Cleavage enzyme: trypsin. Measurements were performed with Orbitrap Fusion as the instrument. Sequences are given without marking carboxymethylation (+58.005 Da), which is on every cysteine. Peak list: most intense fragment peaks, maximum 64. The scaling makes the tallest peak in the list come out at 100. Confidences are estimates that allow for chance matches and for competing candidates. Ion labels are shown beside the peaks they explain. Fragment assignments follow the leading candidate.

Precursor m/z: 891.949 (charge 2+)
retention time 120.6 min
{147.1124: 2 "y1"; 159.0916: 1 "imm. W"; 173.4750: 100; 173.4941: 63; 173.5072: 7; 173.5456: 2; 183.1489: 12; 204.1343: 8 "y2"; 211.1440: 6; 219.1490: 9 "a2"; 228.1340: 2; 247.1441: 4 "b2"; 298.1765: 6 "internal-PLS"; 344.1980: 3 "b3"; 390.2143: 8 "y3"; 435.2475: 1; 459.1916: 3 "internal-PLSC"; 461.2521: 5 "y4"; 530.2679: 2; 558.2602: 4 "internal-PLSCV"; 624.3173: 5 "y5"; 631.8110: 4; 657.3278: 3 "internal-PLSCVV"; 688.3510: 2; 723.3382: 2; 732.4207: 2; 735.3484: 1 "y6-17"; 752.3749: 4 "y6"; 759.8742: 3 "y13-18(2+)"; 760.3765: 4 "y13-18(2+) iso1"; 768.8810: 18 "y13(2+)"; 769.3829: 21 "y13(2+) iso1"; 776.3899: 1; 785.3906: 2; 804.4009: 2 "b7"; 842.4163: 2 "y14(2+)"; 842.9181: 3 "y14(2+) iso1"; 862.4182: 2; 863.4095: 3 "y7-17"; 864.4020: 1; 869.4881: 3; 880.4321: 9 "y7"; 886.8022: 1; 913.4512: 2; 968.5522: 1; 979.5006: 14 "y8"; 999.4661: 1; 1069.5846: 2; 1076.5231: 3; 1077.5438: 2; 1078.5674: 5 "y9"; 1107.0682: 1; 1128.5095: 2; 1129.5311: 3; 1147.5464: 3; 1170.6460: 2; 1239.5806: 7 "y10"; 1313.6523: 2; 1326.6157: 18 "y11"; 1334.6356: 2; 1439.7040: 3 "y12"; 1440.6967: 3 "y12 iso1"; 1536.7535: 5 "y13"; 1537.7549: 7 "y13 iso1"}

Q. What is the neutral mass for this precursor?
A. The expression (m/z − 1.00728) × 2 evaluates to 1781.883 Da.

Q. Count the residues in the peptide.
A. 15 residues in total.

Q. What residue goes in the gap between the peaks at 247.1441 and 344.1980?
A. Gap 97.0539: proline (P), residue mass 97.0528.

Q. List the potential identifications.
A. VFPLSCVVQQYAWGK
P(correct): 0.99

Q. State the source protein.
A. Mannose-6-phosphate isomerase (A0A8D0U8G3), residues 123 to 137; number of other genes with the same peptide: 5.